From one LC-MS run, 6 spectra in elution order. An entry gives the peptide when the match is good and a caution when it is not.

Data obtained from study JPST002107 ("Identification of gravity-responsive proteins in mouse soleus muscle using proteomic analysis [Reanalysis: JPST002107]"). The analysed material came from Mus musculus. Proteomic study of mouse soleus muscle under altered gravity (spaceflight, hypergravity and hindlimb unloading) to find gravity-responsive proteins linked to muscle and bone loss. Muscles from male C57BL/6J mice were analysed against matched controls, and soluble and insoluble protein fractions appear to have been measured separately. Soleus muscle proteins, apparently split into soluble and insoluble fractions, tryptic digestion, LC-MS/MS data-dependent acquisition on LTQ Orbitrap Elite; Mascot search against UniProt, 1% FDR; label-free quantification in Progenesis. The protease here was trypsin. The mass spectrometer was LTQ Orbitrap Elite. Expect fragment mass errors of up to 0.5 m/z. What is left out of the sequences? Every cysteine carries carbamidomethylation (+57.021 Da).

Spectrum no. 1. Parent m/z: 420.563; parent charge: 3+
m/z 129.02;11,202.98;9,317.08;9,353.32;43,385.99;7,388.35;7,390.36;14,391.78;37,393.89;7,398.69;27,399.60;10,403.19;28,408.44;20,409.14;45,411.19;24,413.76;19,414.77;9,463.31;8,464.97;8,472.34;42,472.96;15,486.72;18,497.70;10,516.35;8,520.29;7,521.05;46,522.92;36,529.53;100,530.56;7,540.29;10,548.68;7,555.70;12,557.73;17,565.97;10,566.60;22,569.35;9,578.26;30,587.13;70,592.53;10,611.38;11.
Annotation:
ion	m/z
y5	540.29
y7(2+) +QK	398.69
y8(2+) +F	472.34
y9(2+) +N	529.53
y9(3+)	353.32
y10(2+) +N(+0.98)	587.13
y10(3+)	391.78
b2 +SN(+0.98)	202.98
b3 +N	317.08
b7(2+)	409.14
b10(2+) +KPA	557.73
y1-H2O	129.02
y8-H2O(2+)	463.31
y9-H2O(2+)	520.29
Interpretation: SN(+0.98)NFQKPKPAK (confidence 80%); alternatively SNN(+0.98)FQKPKPAK (confidence 15%)
Too few site-determining ions to place the modification firmly.

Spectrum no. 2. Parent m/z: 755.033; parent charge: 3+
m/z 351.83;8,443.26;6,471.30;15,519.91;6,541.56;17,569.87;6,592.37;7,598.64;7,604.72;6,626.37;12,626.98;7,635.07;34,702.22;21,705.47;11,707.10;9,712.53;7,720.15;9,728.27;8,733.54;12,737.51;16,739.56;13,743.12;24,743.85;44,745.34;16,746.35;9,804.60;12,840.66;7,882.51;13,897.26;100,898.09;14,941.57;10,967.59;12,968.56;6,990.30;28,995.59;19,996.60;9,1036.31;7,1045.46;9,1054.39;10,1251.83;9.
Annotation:
ion	m/z
y7	702.22
y7(2+)	351.83
y13(2+)	635.07
y15(2+) +GL	720.15
y18(2+) +GPS	840.66
y19(2+) +P(+15.99)	897.26
y19(3+)	598.64
y21(2+) +GE	990.30
y22(3+) +R	712.53
b5	471.30
b10	882.51
b11 +L	995.59
b23(2+)	1045.46
b23-H2O(2+)	1036.31
a5	443.26
a11	967.59
b11 isotope	996.60
Interpretation: GARGEP(+15.99)GPSGLP(+15.99)GPP(+15.99)GERGGP(+15.99)GSR (confidence 25%)

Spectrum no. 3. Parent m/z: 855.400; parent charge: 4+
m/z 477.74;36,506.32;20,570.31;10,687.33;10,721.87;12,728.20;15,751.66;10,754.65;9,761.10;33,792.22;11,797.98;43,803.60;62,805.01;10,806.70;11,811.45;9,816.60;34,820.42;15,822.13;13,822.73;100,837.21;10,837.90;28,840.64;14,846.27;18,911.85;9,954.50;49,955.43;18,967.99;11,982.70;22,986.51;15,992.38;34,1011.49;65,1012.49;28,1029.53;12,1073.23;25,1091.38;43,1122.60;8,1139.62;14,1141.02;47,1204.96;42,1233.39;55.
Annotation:
ion	m/z
y7	687.33
y10 +PP(+15.99)G	954.50
y10(2+)	477.74
y11 +G	1011.49
y11(2+)	506.32
y12 +Q	1139.62
y12(2+)	570.31
y33(3+)	992.38
b26(2+)	1141.02
b26(3+)	761.10
b27(2+) +Q	1204.96
b27(3+)	803.60
b28(2+) +G	1233.39
b28(3+)	822.73
y12-NH3	1122.60
y24(2+) or b25(2+)	1091.38
y10 isotope	955.43
y11 isotope	1012.49
Interpretation: GNSGEPGAPGNKGDTGAKGEP(+15.99)GATGVQGPP(+15.99)GPAGEEGK (confidence 10%); alternatively GNSGEP(+15.99)GAPGNKGDTGAKGEPGATGVQGPP(+15.99)GPAGEEGK (confidence 10%); alternatively GNSGEPGAP(+15.99)GNKGDTGAKGEPGATGVQGPP(+15.99)GPAGEEGK (confidence 10%)
Too few site-determining ions to place the modification firmly.

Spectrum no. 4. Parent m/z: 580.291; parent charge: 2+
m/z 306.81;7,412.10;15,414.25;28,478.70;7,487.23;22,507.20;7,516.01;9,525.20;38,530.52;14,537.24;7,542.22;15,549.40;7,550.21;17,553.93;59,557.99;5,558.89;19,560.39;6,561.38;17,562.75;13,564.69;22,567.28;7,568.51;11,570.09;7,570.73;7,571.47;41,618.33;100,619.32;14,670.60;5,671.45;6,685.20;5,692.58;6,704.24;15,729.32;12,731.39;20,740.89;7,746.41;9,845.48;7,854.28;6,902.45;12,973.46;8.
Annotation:
ion	m/z
y4	414.25
y5 +F	561.38
y6 +G	618.33
y7 +I	731.39
y8 +N	845.48
y9 +G	902.45
y10 +A	973.46
y10(2+)	487.23
b6	542.22
b8 +GF	746.41
b5-NH3	412.10
b6-NH3	525.20
b8-NH3	729.32
precursor-H2O(2+)	571.47
y6 isotope	619.32
Interpretation: GEAGNIGFP(+15.99)GPK (confidence 70%)

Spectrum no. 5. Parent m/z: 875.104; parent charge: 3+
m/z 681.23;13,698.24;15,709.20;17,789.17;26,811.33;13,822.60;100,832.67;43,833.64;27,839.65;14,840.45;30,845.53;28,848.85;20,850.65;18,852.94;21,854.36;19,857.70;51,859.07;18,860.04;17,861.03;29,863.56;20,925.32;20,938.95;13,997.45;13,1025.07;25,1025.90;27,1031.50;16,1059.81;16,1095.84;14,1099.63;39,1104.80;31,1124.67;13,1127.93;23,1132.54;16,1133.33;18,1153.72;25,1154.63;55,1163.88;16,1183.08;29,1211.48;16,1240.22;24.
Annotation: -
Interpretation: no confident match

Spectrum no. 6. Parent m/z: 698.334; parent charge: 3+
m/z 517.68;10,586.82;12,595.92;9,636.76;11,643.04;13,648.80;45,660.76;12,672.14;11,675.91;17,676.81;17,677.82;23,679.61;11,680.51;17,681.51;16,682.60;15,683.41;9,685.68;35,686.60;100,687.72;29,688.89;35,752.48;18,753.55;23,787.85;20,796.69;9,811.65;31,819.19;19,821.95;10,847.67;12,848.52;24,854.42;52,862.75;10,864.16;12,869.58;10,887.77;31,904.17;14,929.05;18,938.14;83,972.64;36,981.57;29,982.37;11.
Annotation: -
Interpretation: none found